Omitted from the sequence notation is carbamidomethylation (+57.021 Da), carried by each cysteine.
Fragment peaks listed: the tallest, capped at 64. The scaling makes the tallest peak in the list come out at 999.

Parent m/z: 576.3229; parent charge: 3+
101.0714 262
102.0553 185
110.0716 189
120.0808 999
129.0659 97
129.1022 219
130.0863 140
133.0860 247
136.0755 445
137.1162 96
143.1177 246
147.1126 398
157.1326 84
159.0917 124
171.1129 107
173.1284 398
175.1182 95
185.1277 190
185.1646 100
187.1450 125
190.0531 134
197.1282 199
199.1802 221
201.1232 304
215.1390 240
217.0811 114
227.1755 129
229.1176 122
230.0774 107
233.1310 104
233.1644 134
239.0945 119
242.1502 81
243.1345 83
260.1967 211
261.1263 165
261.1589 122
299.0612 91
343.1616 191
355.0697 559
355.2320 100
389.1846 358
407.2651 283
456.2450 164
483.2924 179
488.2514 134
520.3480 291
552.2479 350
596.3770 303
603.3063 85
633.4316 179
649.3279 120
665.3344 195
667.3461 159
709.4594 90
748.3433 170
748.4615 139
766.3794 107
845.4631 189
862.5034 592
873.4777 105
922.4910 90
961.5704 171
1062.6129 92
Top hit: M[+15.9949]LQYLTVNDLLFLK
P(correct): 99%
Precursor error: +5.4 ppm; Backbone bonds with an ion: 12 of 13; Source protein: Liprin-beta-2 (PPFIBP2, Q8ND30); Location: 660-673; Organism: Homo sapiens; Precursor neutral mass: 1725.947 Da
Ions assigned:
101.0714 262 immonium Q
102.0553 185 unassigned
110.0716 189 unassigned
120.0808 999 immonium F
129.0659 97 unassigned
129.1022 219 y(1)-18
130.0863 140 y(1)-17
133.0860 247 unassigned
136.0755 445 immonium Y
137.1162 96 unassigned
143.1177 246 unassigned
147.1126 398 y(1)
157.1326 84 unassigned
159.0917 124 unassigned
171.1129 107 unassigned
173.1284 398 internal TV-28
175.1182 95 unassigned
185.1277 190 unassigned
185.1646 100 unassigned
187.1450 125 internal LT-28
190.0531 134 unassigned
197.1282 199 b(2)-64
199.1802 221 internal LL-28
201.1232 304 internal TV
215.1390 240 internal LT
217.0811 114 unassigned
227.1755 129 internal LL
229.1176 122 internal DL
230.0774 107 internal ND
233.1310 104 a(2)
233.1644 134 internal LF-28
239.0945 119 unassigned
242.1502 81 internal LQ
243.1345 83 unassigned
260.1967 211 y(2)
261.1263 165 b(2)
261.1589 122 internal LF
299.0612 91 unassigned
343.1616 191 internal NDL
355.0697 559 unassigned
355.2320 100 unassigned
389.1846 358 b(3)
407.2651 283 y(3)
456.2450 164 internal NDLL
483.2924 179 unassigned
488.2514 134 b(4)-64
520.3480 291 y(4)
552.2479 350 b(4)
596.3770 303 unassigned
603.3063 85 unassigned
633.4316 179 y(5)
649.3279 120 unassigned
665.3344 195 b(5)
667.3461 159 unassigned
709.4594 90 unassigned
748.3433 170 unassigned
748.4615 139 y(6)
766.3794 107 b(6)
845.4631 189 unassigned
862.5034 592 y(7)
873.4777 105 unassigned
922.4910 90 unassigned
961.5704 171 y(8)
1062.6129 92 y(9)

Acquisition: The sample originates from Homo sapiens. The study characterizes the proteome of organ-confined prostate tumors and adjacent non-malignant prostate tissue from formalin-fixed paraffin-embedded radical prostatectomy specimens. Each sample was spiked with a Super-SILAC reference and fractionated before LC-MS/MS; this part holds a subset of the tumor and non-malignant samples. Recorded for this sample: material: prostate tissue (FFPE radical prostatectomy); extract: whole cell protein extract, SAX fractionated; method: Super-SILAC spike-in reference, Q Exactive. The enzyme used for digestion was trypsin. The fragmentation method was HCD.